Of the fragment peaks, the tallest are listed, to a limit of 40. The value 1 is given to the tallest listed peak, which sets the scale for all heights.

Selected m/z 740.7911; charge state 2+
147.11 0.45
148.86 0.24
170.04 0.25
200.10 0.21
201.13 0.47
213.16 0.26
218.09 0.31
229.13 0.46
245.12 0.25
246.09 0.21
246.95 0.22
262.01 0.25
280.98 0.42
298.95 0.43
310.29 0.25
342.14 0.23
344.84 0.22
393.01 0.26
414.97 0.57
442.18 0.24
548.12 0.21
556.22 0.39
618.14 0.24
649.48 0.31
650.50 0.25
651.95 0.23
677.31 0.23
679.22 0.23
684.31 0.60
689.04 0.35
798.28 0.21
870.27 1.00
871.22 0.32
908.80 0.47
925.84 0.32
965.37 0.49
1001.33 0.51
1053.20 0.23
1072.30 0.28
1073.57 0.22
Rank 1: NMM(+15.99)AM(+15.99)WQDMYK (60%) / NM(+15.99)M(+15.99)AMWQDMYK (30%)
Same sequence; the site is what is uncertain.
Taxon: Filifactor alocis | Precursor neutral mass: 1479.568 Da
Fragment assignments (first sequence):
y6 870.27
y5 684.31
b2-NH3 229.13
y1 147.11
y4 556.22
y6 13C 871.22
a2 218.09
b3 393.01
y2 310.29
y9 2+ 618.14

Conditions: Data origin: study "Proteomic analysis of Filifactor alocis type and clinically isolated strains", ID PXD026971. Sample from Filifactor alocis. Conditions of this sample: material: cells; medium: fastidious anaerobe agar; time: 3 days; extract: tryptic digest (PreOmics iST). The protease used was trypsin. Mass spectrometer: Orbitrap Fusion. Fragmentation method: HCD. Fragments were measured at unit resolution, so match them within 0.5 m/z.